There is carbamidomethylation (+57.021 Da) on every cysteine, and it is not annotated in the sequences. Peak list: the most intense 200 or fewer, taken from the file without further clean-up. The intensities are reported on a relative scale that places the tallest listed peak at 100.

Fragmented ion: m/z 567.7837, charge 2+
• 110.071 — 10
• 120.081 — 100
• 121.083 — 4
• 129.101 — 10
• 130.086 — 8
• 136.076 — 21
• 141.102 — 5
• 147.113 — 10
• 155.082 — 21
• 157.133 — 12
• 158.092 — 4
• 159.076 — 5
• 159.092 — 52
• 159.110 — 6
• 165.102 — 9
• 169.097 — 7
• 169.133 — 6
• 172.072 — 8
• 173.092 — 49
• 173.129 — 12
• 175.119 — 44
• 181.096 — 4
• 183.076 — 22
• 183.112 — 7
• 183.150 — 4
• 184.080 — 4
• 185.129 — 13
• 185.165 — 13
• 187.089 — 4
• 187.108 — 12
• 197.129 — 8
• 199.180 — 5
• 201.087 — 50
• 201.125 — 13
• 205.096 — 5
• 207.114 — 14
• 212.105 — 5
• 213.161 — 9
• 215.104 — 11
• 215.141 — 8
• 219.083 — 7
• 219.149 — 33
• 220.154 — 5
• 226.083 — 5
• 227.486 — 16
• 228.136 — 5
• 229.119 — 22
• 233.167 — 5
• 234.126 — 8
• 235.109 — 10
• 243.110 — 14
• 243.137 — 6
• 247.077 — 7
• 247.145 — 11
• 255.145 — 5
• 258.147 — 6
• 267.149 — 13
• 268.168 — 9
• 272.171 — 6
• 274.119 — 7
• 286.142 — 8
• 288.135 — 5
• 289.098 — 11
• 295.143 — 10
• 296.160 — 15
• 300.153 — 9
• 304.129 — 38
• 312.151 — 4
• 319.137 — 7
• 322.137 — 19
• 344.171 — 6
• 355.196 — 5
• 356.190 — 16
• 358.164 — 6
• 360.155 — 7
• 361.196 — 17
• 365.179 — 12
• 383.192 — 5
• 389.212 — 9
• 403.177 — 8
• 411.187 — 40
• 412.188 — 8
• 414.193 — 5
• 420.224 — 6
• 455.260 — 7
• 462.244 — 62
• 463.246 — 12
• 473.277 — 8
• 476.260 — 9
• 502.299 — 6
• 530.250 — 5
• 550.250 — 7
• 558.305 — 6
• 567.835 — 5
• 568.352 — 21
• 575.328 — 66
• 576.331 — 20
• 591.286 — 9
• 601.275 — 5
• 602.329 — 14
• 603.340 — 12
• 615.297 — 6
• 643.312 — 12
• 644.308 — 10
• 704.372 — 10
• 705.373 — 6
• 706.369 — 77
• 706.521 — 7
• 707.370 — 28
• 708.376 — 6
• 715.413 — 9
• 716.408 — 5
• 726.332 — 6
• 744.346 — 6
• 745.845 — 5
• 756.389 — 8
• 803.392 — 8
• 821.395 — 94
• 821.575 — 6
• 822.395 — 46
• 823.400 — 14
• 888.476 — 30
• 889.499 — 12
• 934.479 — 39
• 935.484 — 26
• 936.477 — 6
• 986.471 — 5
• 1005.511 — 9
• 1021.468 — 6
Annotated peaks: 821.40 y(6)+, 706.37 y(5)+, 575.33 y(4)+, 462.24 y(3)+, 159.09 imm. W, 201.09 b(2)+, 173.09 a(2)+, 822.40 y(6)+ isotope, 175.12 y(1)+, 411.19 b(4)-H2O+, 934.48 y(7)+, 707.37 y(5)+ isotope, 935.48 y(7)+ isotope, 229.12 internal-LD, 183.08 b(2)-H2O+, 576.33 y(4)+ isotope, 361.20 y(2)+, 296.16 b(3)-H2O+, 823.40 y(6)+ 2nd isotope, 185.13 internal-AL, 157.13 internal-AL-CO, 463.25 y(3)+ isotope, 300.15 internal-ALD, 1005.51 y(8)+, 412.19 b(4)-H2O+ isotope, 803.39 y(6)-H2O+, 360.16 internal-LDM, 558.31 y(4)-NH3+, 708.38 y(5)+ 2nd isotope, 344.17 y(2)-NH3+, 288.14 internal-TW, 184.08 b(2)-H2O+ isotope, 158.09 y(1)-NH3+
Plausible peptides:
1. EALDMLTWR [99%]
Modifications: none; Molecular formula: C50H79N13O15S; Monoisotopic mass: 1133.5539 Da; Precursor error: -1.0 ppm; Share of listed intensity explained: 48%; Protein: CD109 antigen (CD109, A0A3Q1M6A2); Organism: Bos taurus; Measured neutral mass: 1133.553 Da

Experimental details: organism=Bos taurus. Experimental condition: strain: Holstein; material: rumen epithelium. Proteins were digested with trypsin. Fragmentation was carried out by HCD, with Q Exactive HF as the instrument.